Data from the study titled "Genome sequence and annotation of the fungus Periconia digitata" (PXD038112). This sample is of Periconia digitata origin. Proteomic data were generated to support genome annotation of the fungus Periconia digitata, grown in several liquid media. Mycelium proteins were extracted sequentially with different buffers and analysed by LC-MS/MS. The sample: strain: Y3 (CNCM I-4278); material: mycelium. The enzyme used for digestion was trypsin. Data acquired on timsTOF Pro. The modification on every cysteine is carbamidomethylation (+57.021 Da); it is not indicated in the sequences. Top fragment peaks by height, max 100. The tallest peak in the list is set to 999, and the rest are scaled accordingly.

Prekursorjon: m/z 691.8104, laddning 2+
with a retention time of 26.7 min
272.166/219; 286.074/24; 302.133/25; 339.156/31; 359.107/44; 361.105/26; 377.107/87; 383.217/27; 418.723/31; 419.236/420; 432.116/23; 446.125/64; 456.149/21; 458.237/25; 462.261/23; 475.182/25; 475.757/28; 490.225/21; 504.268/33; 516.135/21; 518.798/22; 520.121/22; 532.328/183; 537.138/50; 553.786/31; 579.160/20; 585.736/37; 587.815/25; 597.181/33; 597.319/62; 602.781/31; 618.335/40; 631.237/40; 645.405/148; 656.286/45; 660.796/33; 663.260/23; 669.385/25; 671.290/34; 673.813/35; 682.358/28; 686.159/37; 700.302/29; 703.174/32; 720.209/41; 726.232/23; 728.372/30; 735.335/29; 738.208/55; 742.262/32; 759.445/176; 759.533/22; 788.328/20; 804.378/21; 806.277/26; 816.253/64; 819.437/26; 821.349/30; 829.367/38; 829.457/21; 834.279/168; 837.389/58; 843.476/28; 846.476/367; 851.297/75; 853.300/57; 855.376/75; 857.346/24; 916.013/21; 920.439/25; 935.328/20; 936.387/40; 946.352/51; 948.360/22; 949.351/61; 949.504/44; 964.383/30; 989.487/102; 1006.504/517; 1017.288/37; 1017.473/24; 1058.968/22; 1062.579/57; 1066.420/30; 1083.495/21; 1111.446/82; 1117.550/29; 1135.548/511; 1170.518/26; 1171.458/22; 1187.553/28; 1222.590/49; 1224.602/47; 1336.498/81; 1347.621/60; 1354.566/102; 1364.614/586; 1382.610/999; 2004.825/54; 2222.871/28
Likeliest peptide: CSECSNLLFPR
Confidence in the match: confident, 99%
Alternative assignments: none in contention
PTMs: only the fixed ones | Monoisotopic mass: 1381.6119 Da | Precursor error: -4.1 ppm | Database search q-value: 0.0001 | Protein: DNA-directed RNA polymerase subunit (PDIGIT_LOCUS10496, A0A9W4XMH1) | Species: Periconia digitata | Residues whose order the peaks leave open: P10-R11
Peak annotations: 272.166 is y2 | 377.107 is b3 | 419.236 is y3 | 537.138 is b4 | 602.781 is y10-H2O(2+) | 645.405 is y5 | 720.209 is b6-H2O | 738.208 is b6 | 759.445 is y6 | 829.457 is y7-NH3 | 834.279 is b7-NH3 | 846.476 is y7 | 851.297 is b7 | 936.387 is a8 | 964.383 is b8 | 989.487 is y8-NH3 | 1006.504 is y8 | 1111.446 is b9 | 1117.550 is y9-H2O | 1135.548 is y9 | 1222.590 is y10 | 1382.610 is parent